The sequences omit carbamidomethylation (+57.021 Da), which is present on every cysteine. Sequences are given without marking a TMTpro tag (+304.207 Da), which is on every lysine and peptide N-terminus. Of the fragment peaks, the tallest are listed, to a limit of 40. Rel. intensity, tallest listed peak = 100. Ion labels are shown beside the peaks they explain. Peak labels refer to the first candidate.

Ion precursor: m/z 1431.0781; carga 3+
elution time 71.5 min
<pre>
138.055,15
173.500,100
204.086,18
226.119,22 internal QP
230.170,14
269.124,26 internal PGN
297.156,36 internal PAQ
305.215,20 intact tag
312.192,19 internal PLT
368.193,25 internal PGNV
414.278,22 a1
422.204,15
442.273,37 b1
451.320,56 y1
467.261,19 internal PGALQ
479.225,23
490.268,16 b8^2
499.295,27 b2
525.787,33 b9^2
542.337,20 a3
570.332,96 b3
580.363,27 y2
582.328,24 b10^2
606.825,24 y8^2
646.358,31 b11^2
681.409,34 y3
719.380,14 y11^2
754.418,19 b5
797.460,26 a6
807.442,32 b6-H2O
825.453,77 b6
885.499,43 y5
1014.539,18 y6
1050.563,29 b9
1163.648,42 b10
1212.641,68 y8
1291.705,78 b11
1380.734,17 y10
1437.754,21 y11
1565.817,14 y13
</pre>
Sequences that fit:
  HGAPSAPGALQPLTSSSAGPAQPGNVAGAGPAPTEGFTEK [high]
Modified residues: only the fixed ones | Monoisotopic mass: 4290.2166 Da | Matched intensity: 86% | Order not fixed by the main ion series: P4-S5, P7-G8, P12-A27, G28-A29, P31-A32, P33-T34, G36-F37

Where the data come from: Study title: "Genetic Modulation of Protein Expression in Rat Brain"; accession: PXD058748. Source species: Rattus norvegicus. Protease: trypsin. Tandem mass spectra were obtained on Orbitrap Fusion by means of HCD fragmentation.